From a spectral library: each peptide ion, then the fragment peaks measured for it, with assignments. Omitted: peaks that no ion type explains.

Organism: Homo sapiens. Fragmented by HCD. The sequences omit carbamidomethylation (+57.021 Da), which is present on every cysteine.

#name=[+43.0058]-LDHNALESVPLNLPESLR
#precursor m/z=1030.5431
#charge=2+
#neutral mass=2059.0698
peak_mz | INTENSITY | Annotation
---: | ---: | ---:
175.12 | 8 | y1+
227.10 | 7 | internal-PE
252.11 | 8 | internal-HN
409.18 | 25 | b3+
495.23 | 9 | a4+
523.22 | 46 | b4+
551.26 | 9 | b10-H2O++
594.27 | 40 | b5+
601.33 | 30 | y5+
707.35 | 14 | b6+
714.41 | 6 | y6+
836.40 | 12 | b7+
905.42 | 9 | b8-H2O+
1005.47 | 7 | b9-NH3+
1038.59 | 100 | y9+
1137.67 | 13 | y10+
1224.69 | 44 | y11+
1353.73 | 39 | y12+
1466.83 | 30 | y13+
1537.86 | 24 | y14+
1651.87 | 10 | y15+
Match probability: 99%